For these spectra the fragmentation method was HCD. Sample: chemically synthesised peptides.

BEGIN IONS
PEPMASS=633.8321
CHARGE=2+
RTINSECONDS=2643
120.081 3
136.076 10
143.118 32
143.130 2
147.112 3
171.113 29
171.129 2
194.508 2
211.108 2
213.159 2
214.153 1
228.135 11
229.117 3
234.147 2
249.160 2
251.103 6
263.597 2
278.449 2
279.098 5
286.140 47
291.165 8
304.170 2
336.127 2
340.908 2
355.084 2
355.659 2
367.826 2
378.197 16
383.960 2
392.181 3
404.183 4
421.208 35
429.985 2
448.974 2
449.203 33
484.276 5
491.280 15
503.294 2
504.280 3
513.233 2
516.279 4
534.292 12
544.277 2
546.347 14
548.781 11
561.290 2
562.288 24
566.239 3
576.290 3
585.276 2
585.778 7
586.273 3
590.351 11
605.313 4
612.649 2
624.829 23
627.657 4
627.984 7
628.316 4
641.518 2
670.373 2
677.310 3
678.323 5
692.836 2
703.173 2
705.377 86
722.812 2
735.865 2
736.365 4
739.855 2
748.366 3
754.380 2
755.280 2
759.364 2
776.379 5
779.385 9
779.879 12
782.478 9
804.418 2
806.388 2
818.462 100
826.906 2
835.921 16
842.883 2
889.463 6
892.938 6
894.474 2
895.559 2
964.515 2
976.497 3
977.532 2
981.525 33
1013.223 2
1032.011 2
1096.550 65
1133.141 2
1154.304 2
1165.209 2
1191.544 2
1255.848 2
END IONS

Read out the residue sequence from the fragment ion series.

Neutral precursor mass: 1265.650 Da, from m/z 633.8321 at charge 2+.

y ions: C-terminus first, starting mass water plus a proton (19.018):
y1 147.112: +128.094 = K
y2 234.147: +87.035 = S
y3 291.165: +57.018 = G
y4 378.197: +87.032 = S
y5 491.280: +113.083 = L/I
y6 590.351: +99.071 = V
y7 705.377: +115.026 = D
y8 818.462: +113.085 = L/I
y9 981.525: +163.063 = Y
y10 1096.550: +115.025 = D
Gap between the last y ion and the whole peptide (MH+): 170.11 = a mass that would fit A + V, or G + L/I

b ladder from the N-terminus, baseline proton = 1.007:
b2 171.113: +170.106 = a mass that would fit A + V, or G + L/I
b3 286.140: +115.027 = D
b4 449.203: +163.063 = Y
b5 562.288: +113.085 = L/I
b6 677.310: +115.022 = D
b7 776.379: +99.069 = V
b8 889.463: +113.084 = L/I
b9 976.497: +87.034 = S
Mass difference, last b ion to MH+ minus H2O: 272.15 = an unassigned stretch

Putting the steps together: <gap 170.106>DYLDVLSGSK. This is not a full sequence. Any L could be I.

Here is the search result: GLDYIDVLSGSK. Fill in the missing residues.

170.106 = GL (calculated 170.106)
Calculated mass 1265.650 Da; observed 1265.650 Da.

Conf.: 99%
Ion assignments: Imm-Y 136.076, a2 143.118, y1 147.112, b2 171.113, internal VL 213.159, internal LD 229.117, y2 234.147, internal DY-CO 251.103, internal DY 279.098, b3 286.140, y3 291.165, y4 378.197, internal LDY 392.181, a4 421.208, b4 449.203, y5 491.280, a5 534.292, b5-H2O 544.277, y10++ 548.781, b5 562.288, y6 590.351, y11++ 605.313, prec-H2O++ 624.829, b6 677.310, y7 705.377, b7 776.379, y8 818.462, b8 889.463, b9 976.497, y9 981.525, y10 1096.550